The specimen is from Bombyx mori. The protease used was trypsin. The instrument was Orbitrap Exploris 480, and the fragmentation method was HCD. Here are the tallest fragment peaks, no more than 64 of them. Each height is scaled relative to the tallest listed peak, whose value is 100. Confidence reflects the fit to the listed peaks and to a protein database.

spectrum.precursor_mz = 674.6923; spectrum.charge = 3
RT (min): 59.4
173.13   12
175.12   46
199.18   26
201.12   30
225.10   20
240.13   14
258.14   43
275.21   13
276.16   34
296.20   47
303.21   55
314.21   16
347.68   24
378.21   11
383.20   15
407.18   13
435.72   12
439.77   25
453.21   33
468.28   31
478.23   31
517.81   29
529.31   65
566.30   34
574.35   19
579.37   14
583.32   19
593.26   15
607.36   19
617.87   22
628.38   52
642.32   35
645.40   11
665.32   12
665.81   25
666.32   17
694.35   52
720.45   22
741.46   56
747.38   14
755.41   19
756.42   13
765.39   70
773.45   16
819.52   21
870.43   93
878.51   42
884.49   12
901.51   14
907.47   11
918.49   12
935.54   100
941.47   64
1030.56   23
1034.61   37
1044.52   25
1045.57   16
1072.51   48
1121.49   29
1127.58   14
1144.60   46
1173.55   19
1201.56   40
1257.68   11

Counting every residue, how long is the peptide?
Its length is 17 residues.

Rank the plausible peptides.
HSLDLQALNEQQEQLKK
Confidence: confident
Next best: none in contention

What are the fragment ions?
b2 (225.10); y2 (275.21); b6 2+ (347.68); b7 2+ (383.20); b4 (453.21); b5 (566.30); y5 (645.40); b6 (694.35); b7-H2O (747.38); y6-NH3 (756.42); b7 (765.39); y6 (773.45); y7-NH3 (884.49); y7 (901.51); y8 (1030.56); y9-NH3 (1127.58); y9 (1144.60); y10 (1257.68)
Probable second peptide in the scan: LSIVGHLVPEKR (2+), giving y1 (175.12); b2 (201.12); y2 (303.21); b3 (314.21); y4 (529.31); b6 (607.36); y5 (628.38); y6 (741.46); y8 (935.54); y9 (1034.61)